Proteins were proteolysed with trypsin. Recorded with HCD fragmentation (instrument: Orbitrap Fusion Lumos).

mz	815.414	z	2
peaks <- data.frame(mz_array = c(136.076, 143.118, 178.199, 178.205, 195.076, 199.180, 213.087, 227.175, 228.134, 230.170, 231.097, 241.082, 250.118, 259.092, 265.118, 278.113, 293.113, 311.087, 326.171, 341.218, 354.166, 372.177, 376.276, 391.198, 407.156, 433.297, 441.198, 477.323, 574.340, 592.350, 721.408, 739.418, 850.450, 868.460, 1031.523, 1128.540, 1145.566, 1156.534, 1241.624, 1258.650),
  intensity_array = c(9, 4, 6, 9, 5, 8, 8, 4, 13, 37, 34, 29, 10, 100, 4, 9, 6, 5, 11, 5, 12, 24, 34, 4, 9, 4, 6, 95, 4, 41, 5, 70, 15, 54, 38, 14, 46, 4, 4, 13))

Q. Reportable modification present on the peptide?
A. Reportable modification: yes; a TMT 6/10/11-plex tag on K11.

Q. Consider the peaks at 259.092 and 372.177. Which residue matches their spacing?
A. The peaks are 113.085 apart, matching leucine or isoleucine (L/I) with residue mass 113.084.

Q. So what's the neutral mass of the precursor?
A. 1628.813 Da [(m/z − 1.00728) × 2].

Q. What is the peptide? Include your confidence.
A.
  EEIINYEFDTK[+229.1629] [0.99]

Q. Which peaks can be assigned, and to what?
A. b2 (259.092), y2 (477.323), y4 (739.418), y5 (868.460), y7 (1145.566), y3 (592.350), y6 (1031.523), cleaved tag (230.170), y1 (376.276), a2 (231.097), b2-18 (241.082), b3 (372.177), y5-18 (850.450), y7-17 (1128.540), y8 (1258.650), int(IN) (228.134), b3-18 (354.166), int(NY-28) (250.118), int(NY) (278.113), Imm-Y (136.076), int(NYE) (407.156), int(II-28) (199.180), int(YE) (293.113), int(IIN) (341.218), y4-18 (721.408), y3-18 (574.340), int(II) (227.175), int(YE-28) (265.118), int(INY) (391.198), y8-17 (1241.624)